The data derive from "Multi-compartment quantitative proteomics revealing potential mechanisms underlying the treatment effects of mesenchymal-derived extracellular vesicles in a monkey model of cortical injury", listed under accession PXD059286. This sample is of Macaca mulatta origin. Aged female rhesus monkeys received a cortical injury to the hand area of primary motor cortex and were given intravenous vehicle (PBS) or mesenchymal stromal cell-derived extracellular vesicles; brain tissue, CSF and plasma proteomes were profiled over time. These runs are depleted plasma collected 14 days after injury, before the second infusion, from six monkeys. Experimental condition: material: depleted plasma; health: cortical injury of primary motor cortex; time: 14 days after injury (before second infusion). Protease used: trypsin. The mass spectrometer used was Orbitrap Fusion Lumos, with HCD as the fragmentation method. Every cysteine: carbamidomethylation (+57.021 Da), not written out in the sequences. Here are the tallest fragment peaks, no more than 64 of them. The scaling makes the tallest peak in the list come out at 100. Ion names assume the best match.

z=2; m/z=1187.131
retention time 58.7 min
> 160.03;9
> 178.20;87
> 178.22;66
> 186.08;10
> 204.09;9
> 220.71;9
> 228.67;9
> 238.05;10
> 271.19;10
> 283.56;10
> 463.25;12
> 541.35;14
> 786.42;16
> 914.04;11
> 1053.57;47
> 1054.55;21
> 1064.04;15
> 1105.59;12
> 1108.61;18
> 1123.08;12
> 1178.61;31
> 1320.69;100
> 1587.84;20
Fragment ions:
  463.25 y4
  541.35 b5
  786.42 y7
  1053.57 y10
  1054.55 b21-H2O++
  1108.61 b11
  1178.61 prec-NH3++
  1320.69 b13
  1587.84 b16
Rank 1: RLAISPPATSNPDPAVSHVTNTK, low